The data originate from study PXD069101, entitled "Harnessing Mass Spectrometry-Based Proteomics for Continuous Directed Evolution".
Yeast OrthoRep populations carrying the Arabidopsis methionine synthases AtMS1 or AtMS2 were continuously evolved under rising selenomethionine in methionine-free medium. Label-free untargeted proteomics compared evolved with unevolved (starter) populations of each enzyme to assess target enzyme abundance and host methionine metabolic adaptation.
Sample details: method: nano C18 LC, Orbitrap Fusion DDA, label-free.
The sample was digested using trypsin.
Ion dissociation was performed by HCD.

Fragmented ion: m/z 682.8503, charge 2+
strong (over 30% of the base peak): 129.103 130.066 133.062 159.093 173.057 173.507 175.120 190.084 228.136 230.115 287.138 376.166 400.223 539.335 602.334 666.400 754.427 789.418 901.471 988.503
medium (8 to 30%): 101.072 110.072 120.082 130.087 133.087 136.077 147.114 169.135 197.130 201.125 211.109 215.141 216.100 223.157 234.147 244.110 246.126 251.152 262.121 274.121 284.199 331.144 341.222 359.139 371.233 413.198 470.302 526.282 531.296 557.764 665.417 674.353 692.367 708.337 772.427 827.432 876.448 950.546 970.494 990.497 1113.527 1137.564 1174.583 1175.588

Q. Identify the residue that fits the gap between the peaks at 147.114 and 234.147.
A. Spacing 87.033 -> serine (S), residue mass 87.032.

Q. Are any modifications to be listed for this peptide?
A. None.

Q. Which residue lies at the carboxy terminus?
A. Lysine [K].

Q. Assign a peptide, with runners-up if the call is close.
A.
  LNFNSPGSSGGISK	confident

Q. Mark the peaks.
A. 120.08 (imm(F)); 129.10 (y1-H2O); 130.09 (y1-NH3); 147.11 (y1); 211.11 (b2-NH3); 228.14 (b2); 234.15 (y2); 674.35 (y8-H2O); 692.37 (y8); 789.42 (y9); 876.45 (y10); 990.50 (y11); 1137.56 (y12)

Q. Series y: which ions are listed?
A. y1, y2, y8, y9, y10, y11 and y12.

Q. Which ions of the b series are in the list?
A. b2.

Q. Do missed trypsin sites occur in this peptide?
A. Zero.